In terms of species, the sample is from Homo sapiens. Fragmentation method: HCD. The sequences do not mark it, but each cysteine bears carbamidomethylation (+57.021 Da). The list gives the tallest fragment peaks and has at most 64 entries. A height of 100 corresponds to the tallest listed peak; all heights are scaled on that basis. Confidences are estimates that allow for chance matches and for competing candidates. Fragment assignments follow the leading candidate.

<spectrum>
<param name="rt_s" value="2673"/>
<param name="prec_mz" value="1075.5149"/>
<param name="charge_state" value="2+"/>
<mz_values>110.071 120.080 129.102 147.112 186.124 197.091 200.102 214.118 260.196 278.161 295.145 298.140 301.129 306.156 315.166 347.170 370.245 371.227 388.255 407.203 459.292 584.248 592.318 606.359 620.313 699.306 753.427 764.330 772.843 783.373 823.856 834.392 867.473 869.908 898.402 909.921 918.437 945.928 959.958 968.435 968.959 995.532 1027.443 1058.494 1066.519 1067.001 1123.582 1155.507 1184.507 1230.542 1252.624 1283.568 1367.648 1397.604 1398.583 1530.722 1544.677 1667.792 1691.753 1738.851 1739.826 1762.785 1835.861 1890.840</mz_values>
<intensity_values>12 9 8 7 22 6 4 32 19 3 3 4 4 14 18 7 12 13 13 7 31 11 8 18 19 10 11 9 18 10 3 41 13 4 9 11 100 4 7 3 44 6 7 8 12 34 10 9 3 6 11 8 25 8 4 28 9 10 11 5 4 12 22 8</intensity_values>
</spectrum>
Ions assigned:
mz,ion
110.071,Imm-H
120.080,Imm-F
129.102,y1-H2O
147.112,y1
186.124,a2
197.091,b2-NH3
200.102,internal-AQ
214.118,b2
260.196,y2
295.145,internal-FF
298.140,b3-NH3
301.129,internal-HY
306.156,internal-PAH
315.166,b3
347.170,internal-FAQ
370.245,y3-H2O
371.227,y3-NH3
388.255,y3
407.203,internal-TPAH
459.292,y4
584.248,internal-PAHYD
592.318,a6
606.359,y5
620.313,b6
699.306,b12++
753.427,y6
764.330,b13-NH3++
772.843,b13++
783.373,b7
834.392,y13++
867.473,y7
869.908,y14++
898.402,b8
909.921,y15-NH3++
918.437,y15++
945.928,b16++
959.958,y16-H2O++
968.959,y16++
995.532,y8
1027.443,b9
1066.519,precursor-H2O++
1067.001,precursor-NH3++
1123.582,y9
1155.507,b10
1252.624,y10
1283.568,b11
1367.648,y11
1397.604,b12
1530.722,y12
1544.677,b13
1667.792,y13
1691.753,b14
1762.785,b15
1835.861,y15
1890.840,b16
Call: NVTPAHYDEQQNFFAQIK 0.99
Precursor mass error: -3.5 ppm
From protein: Hypoxia-inducible factor 1-alpha inhibitor (HIF1AN, Q9NWT6)
Species: Homo sapiens
Neutral mass: 2149.015 Da